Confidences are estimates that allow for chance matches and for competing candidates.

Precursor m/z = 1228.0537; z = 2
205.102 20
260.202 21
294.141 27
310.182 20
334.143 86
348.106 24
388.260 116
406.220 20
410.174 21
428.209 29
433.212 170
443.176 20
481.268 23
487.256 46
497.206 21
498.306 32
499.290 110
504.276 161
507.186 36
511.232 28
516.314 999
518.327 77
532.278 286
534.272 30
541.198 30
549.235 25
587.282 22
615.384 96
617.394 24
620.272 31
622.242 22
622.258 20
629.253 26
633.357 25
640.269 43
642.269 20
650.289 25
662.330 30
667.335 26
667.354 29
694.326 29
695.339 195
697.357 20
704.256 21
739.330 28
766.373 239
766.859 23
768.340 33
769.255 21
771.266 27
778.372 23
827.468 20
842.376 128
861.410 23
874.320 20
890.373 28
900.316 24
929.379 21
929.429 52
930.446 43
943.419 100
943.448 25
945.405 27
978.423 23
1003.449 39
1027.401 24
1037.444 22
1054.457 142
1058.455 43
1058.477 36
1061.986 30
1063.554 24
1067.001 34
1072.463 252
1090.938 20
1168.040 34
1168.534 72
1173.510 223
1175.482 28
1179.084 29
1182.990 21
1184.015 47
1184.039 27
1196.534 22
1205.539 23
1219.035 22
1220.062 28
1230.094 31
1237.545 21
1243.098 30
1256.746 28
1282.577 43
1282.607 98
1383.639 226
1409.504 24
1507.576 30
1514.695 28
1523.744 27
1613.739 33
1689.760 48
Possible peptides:
* GFEVVYM[+15.9949]TEPIDEYC[+47.9847]VQQLK: 0.90
Calculated monoisotopic mass: 2454.0971 Da
Mass error: -1.7 ppm
Intensity explained: 64%
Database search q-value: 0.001
Observed mass: 2454.093 Da
Fragment ions: 388.260 y3 +QLK, 516.314 y4 +Q, 615.384 y5 +V, 766.373 y6 +C[+47.9847], 929.429 y7 +Y, 1058.477 y8 +E, 1173.510 y9 +D, 1383.639 y11 +PI, 1613.739 y13 +TE, 334.143 b3 +GFE, 433.212 b4 +V, 532.278 b5 +V, 695.339 b6 +Y, 842.376 b7 +M[+15.9949], 943.419 b8 +T, 1072.463 b9 +E, 1282.607 b11 +PI, 1689.760 b14 +DEY, 498.306 y4-H2O, 499.290 y4-NH3, 1003.449 y16-NH3 2+, 778.372 b7-CH4SO, 1054.457 b9-H2O, 1219.035 p-H2O 2+, 410.174 int(VYM[+15.9949]), 507.186 int(C[+47.9847]VQQ), 541.198 int(YM[+15.9949]TE)

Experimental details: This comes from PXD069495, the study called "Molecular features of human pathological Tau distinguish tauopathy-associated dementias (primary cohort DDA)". Source species: Homo sapiens. Recorded for this sample: material: cerebral cortex; clinical group: chronic traumatic encephalopathy; extract: sarkosyl-insoluble fraction. Cleaved with trypsin. The instrument in this experiment was timsTOF Pro.